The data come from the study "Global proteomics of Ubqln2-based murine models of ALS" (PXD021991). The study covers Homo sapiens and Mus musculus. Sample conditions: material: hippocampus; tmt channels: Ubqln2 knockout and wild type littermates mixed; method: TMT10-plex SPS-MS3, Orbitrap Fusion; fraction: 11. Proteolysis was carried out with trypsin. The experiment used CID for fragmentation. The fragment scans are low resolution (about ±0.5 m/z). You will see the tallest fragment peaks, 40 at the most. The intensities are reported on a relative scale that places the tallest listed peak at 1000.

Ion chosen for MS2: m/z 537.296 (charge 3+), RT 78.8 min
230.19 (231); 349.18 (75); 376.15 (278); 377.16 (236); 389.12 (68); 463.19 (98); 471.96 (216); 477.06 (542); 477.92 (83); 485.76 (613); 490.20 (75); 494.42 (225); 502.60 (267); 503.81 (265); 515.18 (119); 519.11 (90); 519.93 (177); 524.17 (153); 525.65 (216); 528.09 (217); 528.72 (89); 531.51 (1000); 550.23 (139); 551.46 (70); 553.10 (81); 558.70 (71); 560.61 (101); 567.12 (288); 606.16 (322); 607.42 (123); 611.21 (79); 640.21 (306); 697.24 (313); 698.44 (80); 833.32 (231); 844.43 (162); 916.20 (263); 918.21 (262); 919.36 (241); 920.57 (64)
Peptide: (tmt)-NFDINHYTK(tmt) (confidence 98%)
Mods: a TMT 6/10/11-plex tag on the N-terminus and a TMT 6/10/11-plex tag on K9
Theoretical neutral mass: 1608.8666 Da
Matched intensity: 49%
Backbone bonds with an ion: 6 of 8
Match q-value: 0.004
Neutral mass: 1608.866 Da
Identified fragments: y1 at 376.15, y2 at 477.06, y3 at 640.21, y4^2 at 389.12, y6^2 at 502.60, y7^2 at 560.61, b3 at 606.16, b5 at 833.32, b6^2 at 485.76, b7^2 at 567.12, a2 at 463.19, precursor-H2O^3 at 531.51, y2 13C at 477.92